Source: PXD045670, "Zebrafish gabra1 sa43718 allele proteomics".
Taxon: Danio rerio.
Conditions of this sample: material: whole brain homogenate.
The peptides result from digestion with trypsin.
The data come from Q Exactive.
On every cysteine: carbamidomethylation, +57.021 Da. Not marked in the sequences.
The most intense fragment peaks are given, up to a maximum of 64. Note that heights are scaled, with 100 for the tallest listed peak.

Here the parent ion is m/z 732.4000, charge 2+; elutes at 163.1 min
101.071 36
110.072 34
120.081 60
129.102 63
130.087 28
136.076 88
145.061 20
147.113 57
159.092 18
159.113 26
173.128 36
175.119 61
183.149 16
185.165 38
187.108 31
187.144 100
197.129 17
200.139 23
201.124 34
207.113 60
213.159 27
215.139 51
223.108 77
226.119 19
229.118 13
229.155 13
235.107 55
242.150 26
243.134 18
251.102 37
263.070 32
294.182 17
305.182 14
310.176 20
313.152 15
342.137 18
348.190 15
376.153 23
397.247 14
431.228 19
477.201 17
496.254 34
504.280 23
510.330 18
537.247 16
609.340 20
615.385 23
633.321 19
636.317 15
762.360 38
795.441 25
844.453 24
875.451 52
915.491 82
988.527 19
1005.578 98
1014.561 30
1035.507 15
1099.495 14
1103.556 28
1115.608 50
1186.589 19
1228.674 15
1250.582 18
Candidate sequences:
1. VSGSQPLSVIWYK	secure, 99%
Modifications: none; Calculated monoisotopic mass: 1462.7820 Da; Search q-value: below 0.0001; Species: Danio rerio
Peaks accounted for:
1005.578  y8
136.076  immonium Y
129.102  y1-H2O
147.113  y1
101.071  immonium Q
496.254  y3
187.108  b2
130.087  y1-NH3
159.113  a2
795.441  y6
310.176  y2
609.340  y4
226.119  b3-H2O
159.092  immonium W
510.330  int. PLSVI
313.152  b4-H2O
397.247  int. PLSV
Likely co-fragmented peptide: TIM[Oxidation]DLLEEAQASK [z=2] - b2 215.139, y3 305.182, b4 477.201, y5 504.280, y6 633.321, y7 762.360, y8 875.451, y9 988.527, y10 1103.556